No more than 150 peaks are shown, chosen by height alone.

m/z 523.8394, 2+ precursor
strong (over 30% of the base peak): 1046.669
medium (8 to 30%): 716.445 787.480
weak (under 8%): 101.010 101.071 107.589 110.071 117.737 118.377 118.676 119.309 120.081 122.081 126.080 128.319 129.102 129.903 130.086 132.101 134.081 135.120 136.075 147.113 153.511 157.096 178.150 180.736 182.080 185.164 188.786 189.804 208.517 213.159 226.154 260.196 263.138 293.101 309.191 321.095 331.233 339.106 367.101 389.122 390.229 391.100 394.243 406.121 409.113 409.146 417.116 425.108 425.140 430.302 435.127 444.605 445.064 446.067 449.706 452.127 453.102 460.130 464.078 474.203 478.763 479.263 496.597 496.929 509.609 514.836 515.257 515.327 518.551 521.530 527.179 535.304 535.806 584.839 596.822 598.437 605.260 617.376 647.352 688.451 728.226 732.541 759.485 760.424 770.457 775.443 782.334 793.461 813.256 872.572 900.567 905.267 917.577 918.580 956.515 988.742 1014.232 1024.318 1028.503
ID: RLYALVALK 0.98
PTMs: none
Error: -0.5 ppm
Matched intensity: 70%
Bond coverage: 4 of 8
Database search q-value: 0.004
Protein: tRNA (guanosine(18)-2'-O)-methyltransferase TARBP1 (TARBP1, Q13395)
Residues: 1287-1295
Neutral mass: 1045.664 Da
Order taken from the database: R1-L5
What each peak is: [(1046.67, "parent"), (787.48, "b7"), (716.45, "b6"), (900.57, "b8"), (129.10, "y1-H2O"), (872.57, "a8"), (617.38, "b5"), (147.11, "y1"), (260.20, "y2"), (331.23, "y3"), (394.24, "b7^2"), (515.33, "parent-NH3^2"), (688.45, "a6"), (136.08, "Y immonium"), (130.09, "y1-NH3"), (759.49, "a7"), (770.46, "b7-NH3"), (430.30, "y4"), (514.84, "parent-H2O^2"), (309.19, "b5^2")]

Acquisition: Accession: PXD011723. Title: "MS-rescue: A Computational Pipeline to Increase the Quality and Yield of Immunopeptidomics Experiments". The analysed material came from Homo sapiens. Take into account that no protease digestion was applied to these peptides. Instrument | Orbitrap Fusion Lumos.